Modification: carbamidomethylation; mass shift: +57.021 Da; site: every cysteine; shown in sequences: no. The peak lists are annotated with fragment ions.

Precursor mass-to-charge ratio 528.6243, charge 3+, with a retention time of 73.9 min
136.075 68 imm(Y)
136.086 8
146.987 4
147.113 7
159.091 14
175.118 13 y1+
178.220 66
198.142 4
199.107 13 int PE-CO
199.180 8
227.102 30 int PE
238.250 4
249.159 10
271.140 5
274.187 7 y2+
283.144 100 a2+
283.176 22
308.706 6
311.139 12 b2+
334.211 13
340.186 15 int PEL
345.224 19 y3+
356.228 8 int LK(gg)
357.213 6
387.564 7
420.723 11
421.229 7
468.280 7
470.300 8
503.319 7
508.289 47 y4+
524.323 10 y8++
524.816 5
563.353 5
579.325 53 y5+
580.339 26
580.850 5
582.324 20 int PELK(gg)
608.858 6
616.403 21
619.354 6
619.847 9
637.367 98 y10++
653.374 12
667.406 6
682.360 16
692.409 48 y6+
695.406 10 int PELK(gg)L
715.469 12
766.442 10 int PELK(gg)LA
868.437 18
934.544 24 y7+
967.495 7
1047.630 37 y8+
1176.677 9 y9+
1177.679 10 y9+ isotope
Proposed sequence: FYPELK(gg)LAYAVR
Reliability: high
Calculated mass: 1582.8508 Da | Precursor error: +0.2 ppm | Measured neutral mass: 1582.851 Da | Residues whose order the peaks leave open: F1-Y2

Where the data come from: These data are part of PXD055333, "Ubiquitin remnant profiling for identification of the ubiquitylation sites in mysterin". The material is from Homo sapiens. Conditions of this sample: strain: HEK293T; material: cells; genotype: mysterin RZ finger mutant (H4509A) overexpression; extract: K-ε-GG ubiquitin remnant peptide enrichment. enzyme=trypsin. The fragmentation method was HCD, and the measurements were made on Orbitrap Fusion Lumos.